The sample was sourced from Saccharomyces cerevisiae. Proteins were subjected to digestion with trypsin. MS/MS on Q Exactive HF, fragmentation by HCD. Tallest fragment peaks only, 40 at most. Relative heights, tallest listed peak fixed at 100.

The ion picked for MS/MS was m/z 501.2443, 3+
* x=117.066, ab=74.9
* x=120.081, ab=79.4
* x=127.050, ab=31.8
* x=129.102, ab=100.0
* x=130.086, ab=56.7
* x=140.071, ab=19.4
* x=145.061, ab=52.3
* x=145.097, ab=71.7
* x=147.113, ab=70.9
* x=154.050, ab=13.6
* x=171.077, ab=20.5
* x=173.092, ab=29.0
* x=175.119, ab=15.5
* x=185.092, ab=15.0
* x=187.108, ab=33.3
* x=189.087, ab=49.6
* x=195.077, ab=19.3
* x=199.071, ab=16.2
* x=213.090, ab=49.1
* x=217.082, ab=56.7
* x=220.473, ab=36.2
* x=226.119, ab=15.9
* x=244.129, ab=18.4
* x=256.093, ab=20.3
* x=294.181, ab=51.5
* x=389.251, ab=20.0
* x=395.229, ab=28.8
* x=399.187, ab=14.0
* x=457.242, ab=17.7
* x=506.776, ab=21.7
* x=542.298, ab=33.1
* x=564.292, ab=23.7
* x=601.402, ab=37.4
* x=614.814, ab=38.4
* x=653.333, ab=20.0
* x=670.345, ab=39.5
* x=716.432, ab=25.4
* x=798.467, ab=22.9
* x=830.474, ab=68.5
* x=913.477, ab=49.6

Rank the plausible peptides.
GSETDVDKQFTFK
Conf.: firm

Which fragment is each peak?
117.066 is a2, 120.081 is imm F, 127.050 is b2-H2O, 129.102 is y1-H2O, 130.086 is y1-NH3, 145.061 is b2, 147.113 is y1, 189.087 is internal-SE-CO, 199.071 is internal-SE-H2O, 217.082 is internal-SE, 244.129 is internal-DK, 256.093 is b3-H2O, 294.181 is y2, 395.229 is y3, 457.242 is y7²⁺, 506.776 is y8²⁺, 542.298 is y4, 564.292 is y9²⁺, 614.814 is y10²⁺, 653.333 is y5-NH3, 913.477 is y7

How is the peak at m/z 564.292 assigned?
The annotation at m/z 564.292 is y9²⁺, which stands for the last 9 residues (DVDKQFTFK), charge 2+.

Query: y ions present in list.
y1, y2, y3, y4, y7, y8, y9 and y10.

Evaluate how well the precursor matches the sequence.
The m/z calculates to 501.2438, so the error is +1.0 ppm.